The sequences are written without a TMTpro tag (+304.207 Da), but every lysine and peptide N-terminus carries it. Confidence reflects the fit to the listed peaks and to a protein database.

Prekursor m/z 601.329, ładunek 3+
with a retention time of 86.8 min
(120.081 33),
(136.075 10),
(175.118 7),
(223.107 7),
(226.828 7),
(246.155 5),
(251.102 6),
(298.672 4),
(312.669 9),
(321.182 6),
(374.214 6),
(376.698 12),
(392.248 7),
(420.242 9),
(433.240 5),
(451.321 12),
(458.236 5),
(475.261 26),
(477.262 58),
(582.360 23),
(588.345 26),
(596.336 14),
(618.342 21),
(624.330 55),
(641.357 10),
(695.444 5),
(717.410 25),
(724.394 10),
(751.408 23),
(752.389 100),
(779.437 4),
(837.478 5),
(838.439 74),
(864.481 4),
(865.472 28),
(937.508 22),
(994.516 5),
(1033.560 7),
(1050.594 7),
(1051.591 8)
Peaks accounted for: {"175.12": "y1", "246.16": "y2", "374.21": "y3", "475.26": "y4", "588.35": "y5", "751.41": "y6", "838.44": "y7", "937.51": "y8", "1050.59": "y9", "420.24": "b1", "477.26": "b2", "624.33": "b3", "752.39": "b4", "865.47": "b5", "458.24": "y4-NH3", "1033.56": "b7-H2O", "392.25": "a1", "596.34": "a3", "724.39": "a4", "837.48": "a5", "223.11": "int(SY-CO)", "251.10": "int(SY)", "120.08": "imm F", "136.08": "imm Y", "1051.59": "y9 M+1"}
Candidate: DGFQLVSYLTQAR (high)
Modified residues: only the fixed ones
Molecular formula: C75[13C]7H129N19[15N]2O24
Calculated mass: 1800.9695 Da
Taxon: Bdellovibrio bacteriovorus
Precursor neutral mass: 1800.965 Da
Residues whose order the peaks leave open: none

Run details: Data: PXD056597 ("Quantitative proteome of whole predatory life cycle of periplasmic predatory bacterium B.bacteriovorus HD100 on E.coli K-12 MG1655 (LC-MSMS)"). Organism: Bdellovibrio bacteriovorus HD100. Conditions of this sample: strain: HD100 and K-12 MG1655; material: cell pellet; genotype: wild type; medium: Ca/HEPES buffer. Protease used: trypsin. Instrument used: Orbitrap Fusion Lumos.